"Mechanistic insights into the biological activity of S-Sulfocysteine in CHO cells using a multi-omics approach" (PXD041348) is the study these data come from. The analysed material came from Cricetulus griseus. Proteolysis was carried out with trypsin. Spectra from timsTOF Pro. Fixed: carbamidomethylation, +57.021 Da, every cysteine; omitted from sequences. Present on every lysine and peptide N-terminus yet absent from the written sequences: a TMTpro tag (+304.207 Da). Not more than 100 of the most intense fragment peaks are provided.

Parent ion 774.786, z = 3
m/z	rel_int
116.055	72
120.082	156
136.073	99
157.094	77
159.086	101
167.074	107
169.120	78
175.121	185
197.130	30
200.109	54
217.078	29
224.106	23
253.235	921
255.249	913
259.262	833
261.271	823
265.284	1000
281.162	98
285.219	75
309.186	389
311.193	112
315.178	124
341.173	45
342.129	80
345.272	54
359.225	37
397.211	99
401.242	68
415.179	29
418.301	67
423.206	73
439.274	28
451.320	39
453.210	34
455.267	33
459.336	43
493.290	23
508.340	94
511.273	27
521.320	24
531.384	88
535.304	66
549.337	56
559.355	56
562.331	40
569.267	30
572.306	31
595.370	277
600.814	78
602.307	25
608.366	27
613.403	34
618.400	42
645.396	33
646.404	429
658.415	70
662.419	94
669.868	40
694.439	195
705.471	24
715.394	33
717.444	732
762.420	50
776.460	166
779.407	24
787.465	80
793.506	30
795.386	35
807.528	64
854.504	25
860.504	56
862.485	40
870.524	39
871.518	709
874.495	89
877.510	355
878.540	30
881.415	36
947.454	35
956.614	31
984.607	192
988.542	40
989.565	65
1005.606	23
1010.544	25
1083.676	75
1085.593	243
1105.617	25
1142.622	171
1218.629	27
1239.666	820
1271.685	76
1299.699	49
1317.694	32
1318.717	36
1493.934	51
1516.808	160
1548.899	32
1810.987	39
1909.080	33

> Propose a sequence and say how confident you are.
LLDAPGIVPGPNSEVGTILR
Certainty: confident

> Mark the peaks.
{"y_12": 1239.666, "b_4": 717.444, "b_6": 871.518, "b_3": 646.404, "y_10": 1085.593, "b_7": 984.607, "y_1": 175.121, "y_11": 1142.622, "y_8": 874.495, "b_2": 531.384, "y_7": 787.465, "b_8": 1083.676, "y_6": 658.415, "b_1": 418.301, "y_5": 559.355, "y_13++": 669.868, "y_9": 988.542, "PGPNS internal": 453.210, "a_7": 956.614}

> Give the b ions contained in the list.
b1, b2, b3, b4, b6, b7 and b8.